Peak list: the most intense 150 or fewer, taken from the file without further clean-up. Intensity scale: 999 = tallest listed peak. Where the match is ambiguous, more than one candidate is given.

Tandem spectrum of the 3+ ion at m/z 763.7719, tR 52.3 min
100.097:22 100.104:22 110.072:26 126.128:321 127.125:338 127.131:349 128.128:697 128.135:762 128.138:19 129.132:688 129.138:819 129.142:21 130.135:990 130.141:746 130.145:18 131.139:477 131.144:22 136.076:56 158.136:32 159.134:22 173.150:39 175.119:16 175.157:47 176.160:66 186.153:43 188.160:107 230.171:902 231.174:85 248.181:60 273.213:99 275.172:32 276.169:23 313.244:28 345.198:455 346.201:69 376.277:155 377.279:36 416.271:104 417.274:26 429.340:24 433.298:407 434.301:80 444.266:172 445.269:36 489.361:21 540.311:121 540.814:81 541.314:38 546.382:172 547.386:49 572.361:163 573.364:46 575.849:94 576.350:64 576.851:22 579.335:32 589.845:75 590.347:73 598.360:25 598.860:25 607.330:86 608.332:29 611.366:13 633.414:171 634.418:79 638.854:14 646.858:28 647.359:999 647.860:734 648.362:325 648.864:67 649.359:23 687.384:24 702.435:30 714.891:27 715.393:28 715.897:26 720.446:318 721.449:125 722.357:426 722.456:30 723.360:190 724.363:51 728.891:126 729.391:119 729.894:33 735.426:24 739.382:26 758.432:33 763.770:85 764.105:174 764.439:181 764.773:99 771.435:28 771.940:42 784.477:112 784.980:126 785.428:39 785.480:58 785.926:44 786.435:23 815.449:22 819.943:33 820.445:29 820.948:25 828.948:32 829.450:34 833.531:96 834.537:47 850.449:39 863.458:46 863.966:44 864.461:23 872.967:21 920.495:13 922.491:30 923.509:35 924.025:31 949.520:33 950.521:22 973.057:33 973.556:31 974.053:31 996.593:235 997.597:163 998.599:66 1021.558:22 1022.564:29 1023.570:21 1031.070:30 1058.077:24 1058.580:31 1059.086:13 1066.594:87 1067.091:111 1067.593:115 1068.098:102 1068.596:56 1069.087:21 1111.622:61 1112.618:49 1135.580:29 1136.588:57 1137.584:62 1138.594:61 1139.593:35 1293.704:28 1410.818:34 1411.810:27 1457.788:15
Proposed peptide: (tmt)-DVYDK(tmt)VDYLSSLGK(tmt) (99%)
Modifications: a TMT 6/10/11-plex tag on the N-terminus, a TMT 6/10/11-plex tag on K5 and a TMT 6/10/11-plex tag on K14
Elemental formula: C96[13C]12H172N19[15N]3O31
Monoisotopic mass: 2288.2872 Da
Mass error: +2.9 ppm
Share of listed intensity explained: 86%
Bonds covered: 13 of 13
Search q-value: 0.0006
Measured neutral mass: 2288.294 Da
Order not shown by the fragments: none
Peak labels:
- 376.277: y1 +K(tmt)
- 433.298: y2 +G
- 546.382: y3 +L
- 633.414: y4 +S
- 720.446: y5 +S
- 833.531: y6 +L
- 996.593: y7 +Y
- 1111.622: y8 +D
- 784.477: y10^2 +K(tmt)V
- 973.057: y13^2 +VYD
- 345.198: b1 +(tmt)-D
- 444.266: b2 +V
- 607.330: b3 +Y
- 722.357: b4 +D
- 540.311: b5^2 +K(tmt)
- 589.845: b6^2 +V
- 1293.704: b7 +D
- 647.359: b7^2
- 728.891: b8^2 +Y
- 785.428: b9^2 +L
- 828.948: b10^2 +S
- 702.435: y5-H2O
- 819.943: b10-H2O^2
- 863.458: b11-H2O^2
- 920.495: b12-NH3^2
- 416.271: a2
- 579.335: a3
- 763.770: prec^3
- 572.361: DK(tmt)V internal
- 687.384: DK(tmt)VD internal
- 735.426: VYDK(tmt) internal
- 136.076: Imm-Y
- 230.171: cleaved tag
- 126.128: reporter ion
- 127.125: reporter ion
- 127.131: reporter ion
- 128.128: reporter ion
- 128.135: reporter ion
- 128.138: reporter ion
- 129.132: reporter ion
- 129.138: reporter ion
- 129.142: reporter ion
- 130.135: reporter ion
- 130.141: reporter ion
- 130.145: reporter ion
- 131.139: reporter ion
- 131.144: reporter ion
- 231.174: cleaved tag+i
- 346.201: b1+i
- 377.279: y1+i
- 417.274: a2+i
- 434.301: y2+i
- 445.269: b2+i
- 540.814: b5^2+i
- 541.314: b5^2+2i
- 547.386: y3+i
- 573.364: DK(tmt)V internal+i
- 590.347: b6^2+i
- 608.332: b3+i
- 634.418: y4+i
- 647.860: b7^2+i
- 648.362: b7^2+2i
- 648.864: b7^2+3i
- 721.449: y5+i
- 722.456: y5+2i
- 723.360: b4+i
- 724.363: b4+2i
- 729.391: b8^2+i
- 729.894: b8^2+2i
- 764.105: prec^3+i
- 764.439: prec^3+2i
- 764.773: prec^3+3i
- 784.980: y10^2+i
- 785.480: y10^2+2i
- 785.926: b9^2+i
- 786.435: b9^2+2i
- 820.445: b10-H2O^2+i
- 820.948: b10-H2O^2+2i
- 829.450: b10^2+i
- 834.537: y6+i
- 863.966: b11-H2O^2+i
- 864.461: b11-H2O^2+2i
- 973.556: y13^2+i
- 974.053: y13^2+2i
- 997.597: y7+i
- 998.599: y7+2i
- 1112.618: y8+i

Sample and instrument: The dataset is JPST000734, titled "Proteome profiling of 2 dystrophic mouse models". The sample was taken from Mus musculus. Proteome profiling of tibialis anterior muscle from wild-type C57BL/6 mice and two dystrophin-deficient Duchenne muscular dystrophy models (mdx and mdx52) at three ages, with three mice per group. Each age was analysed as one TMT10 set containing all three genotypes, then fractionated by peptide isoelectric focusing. Conditions of this sample: strain: C57BL/6 background; material: tibialis anterior muscle; health: mixed: healthy and Duchenne muscular dystrophy models; time: 80 weeks of age; multiplexed genotypes: wild type, mdx, mdx52 (3 mice each); fraction: IEF fraction 40. Cleaved with trypsin. Instrument: Q Exactive; fragmentation: HCD.